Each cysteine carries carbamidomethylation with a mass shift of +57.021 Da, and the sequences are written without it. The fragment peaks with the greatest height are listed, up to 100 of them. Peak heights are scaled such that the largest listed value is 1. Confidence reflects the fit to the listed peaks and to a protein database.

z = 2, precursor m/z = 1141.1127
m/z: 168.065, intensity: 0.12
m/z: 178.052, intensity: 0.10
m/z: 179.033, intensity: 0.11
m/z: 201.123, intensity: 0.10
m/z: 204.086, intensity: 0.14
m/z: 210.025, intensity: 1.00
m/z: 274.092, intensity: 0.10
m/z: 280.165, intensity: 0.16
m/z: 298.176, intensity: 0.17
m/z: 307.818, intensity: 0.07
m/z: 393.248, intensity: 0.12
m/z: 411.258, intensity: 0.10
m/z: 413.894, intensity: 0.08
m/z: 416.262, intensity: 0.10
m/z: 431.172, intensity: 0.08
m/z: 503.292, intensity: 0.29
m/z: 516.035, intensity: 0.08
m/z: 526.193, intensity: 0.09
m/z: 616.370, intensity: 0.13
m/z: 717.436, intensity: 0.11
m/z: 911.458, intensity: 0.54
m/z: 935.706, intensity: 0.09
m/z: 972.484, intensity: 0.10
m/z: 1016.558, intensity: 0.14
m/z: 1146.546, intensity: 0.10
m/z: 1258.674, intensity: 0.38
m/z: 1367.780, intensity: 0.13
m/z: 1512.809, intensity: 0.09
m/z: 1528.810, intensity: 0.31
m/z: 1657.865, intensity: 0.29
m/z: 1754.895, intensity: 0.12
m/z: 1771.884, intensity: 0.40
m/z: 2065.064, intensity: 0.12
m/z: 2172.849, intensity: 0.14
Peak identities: 416.262 y3 +LQR | 503.292 y4 +S | 616.370 y5 +L | 717.436 y6 +T | 1016.558 y9 +GEL | 1258.674 y11 +NQ | 1528.810 y14 +GNV | 1657.865 y15 +E | 1771.884 y16 +N | 411.258 b4 | 1754.895 y16-17 | 393.248 b4-18 | 201.123 internal-VT | 280.165 internal-PVT-18 | 298.176 internal-PVT
Proposed sequence: LPVTVNEGNVNQGELTLSLQR 99%
Molecular formula: C97H165N29O34
Calculated monoisotopic mass: 2280.2074 Da
Intensity explained: 47%
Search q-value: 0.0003
Measured neutral mass: 2280.211 Da

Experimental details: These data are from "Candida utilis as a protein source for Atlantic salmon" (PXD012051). The sample comes from Salmo salar. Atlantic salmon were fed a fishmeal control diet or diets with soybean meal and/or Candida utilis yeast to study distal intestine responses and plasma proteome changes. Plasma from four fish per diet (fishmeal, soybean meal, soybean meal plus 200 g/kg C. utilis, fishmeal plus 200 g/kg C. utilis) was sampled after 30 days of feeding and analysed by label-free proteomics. The sample: material: blood plasma. The proteins had been digested by trypsin. Instrument = Q Exactive.